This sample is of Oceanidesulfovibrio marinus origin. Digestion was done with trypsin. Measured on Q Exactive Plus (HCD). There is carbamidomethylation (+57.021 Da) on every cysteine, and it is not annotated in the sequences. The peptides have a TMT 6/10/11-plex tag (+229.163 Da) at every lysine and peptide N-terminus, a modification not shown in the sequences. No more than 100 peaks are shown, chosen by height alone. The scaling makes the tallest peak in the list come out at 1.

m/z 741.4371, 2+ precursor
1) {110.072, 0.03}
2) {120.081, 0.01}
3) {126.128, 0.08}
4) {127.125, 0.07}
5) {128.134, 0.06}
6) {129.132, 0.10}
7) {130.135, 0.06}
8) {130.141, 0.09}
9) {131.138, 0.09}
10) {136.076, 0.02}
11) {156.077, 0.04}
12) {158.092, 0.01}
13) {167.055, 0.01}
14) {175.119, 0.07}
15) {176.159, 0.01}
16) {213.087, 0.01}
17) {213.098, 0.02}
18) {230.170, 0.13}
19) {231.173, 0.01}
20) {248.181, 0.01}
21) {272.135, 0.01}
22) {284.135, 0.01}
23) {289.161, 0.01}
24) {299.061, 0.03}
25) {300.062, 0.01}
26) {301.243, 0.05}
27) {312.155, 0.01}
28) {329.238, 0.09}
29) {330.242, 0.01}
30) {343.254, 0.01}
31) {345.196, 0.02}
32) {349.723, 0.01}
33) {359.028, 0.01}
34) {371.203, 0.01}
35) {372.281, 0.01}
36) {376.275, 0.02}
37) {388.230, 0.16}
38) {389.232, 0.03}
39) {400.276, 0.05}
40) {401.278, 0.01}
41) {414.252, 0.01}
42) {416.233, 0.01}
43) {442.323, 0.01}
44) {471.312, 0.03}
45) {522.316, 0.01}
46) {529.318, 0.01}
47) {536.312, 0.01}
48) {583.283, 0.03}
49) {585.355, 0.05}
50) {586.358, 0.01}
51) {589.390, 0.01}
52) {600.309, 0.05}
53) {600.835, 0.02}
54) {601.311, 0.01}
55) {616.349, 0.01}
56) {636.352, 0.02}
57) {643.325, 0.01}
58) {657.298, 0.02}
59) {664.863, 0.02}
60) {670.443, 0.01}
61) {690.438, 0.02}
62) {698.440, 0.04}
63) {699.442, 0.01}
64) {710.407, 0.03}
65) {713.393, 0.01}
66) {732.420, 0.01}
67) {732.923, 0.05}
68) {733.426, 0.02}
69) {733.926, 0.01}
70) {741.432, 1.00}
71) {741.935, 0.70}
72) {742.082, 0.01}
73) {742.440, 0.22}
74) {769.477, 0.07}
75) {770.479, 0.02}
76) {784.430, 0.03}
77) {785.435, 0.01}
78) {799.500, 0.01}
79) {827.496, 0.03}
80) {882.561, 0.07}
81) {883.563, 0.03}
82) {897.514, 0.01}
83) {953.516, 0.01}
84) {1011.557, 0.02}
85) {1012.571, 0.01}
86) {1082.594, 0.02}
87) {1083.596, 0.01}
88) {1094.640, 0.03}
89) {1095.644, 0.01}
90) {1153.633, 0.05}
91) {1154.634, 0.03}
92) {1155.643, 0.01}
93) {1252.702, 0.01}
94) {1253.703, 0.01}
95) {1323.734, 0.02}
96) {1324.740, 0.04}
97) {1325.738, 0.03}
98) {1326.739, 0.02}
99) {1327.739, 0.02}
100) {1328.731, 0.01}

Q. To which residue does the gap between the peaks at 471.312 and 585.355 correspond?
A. The step is 114.043; asparagine (N) has residue mass 114.043 and matches it.

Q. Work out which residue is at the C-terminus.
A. Arginine [R].

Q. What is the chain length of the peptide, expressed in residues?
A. It contains 12 residues.

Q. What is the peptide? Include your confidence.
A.
1) VAANIAIPDVNR (prob. 0.99)

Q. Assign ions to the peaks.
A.
y1	175.12
y2	289.16
y3	388.23
y5	600.31
y6	713.39
y7	784.43
y8	897.51
y9	1011.56
y10	1082.59
y11	1153.63
b1	329.24
b2	400.28
b3	471.31
b4	585.36
b5	698.44
b6	769.48
b7	882.56
b9	1094.64
y1-17	158.09
y2-17	272.14
y3-17	371.20
y5-17	583.28
a1	301.24
a2	372.28
a5	670.44
parent-17^2	732.92
parent^2	741.43
internal PD	213.09
internal PDV	312.16
whole tag	230.17
reporter ion	126.13
reporter ion	127.13
reporter ion	128.13
reporter ion	129.13
reporter ion	130.14
reporter ion	130.14
reporter ion	131.14
whole tag+i	231.17
b1+i	330.24
y3+i	389.23
b2+i	401.28
b4+i	586.36
y5+i	601.31
b5+i	699.44
parent-17^2+i	733.43
parent-17^2+2i	733.93
parent^2+i	741.94
parent^2+2i	742.44
b6+i	770.48
y7+i	785.44
b7+i	883.56
y10+i	1083.60
b9+i	1095.64
y11+i	1154.63
y11+2i	1155.64

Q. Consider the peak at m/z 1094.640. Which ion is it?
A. You are looking at b9 at m/z 1094.640, which corresponds to the first 9 residues (VAANIAIPD), charge 1+.

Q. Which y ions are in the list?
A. y1, y2, y3, y5, y6, y7, y8, y9, y10 and y11.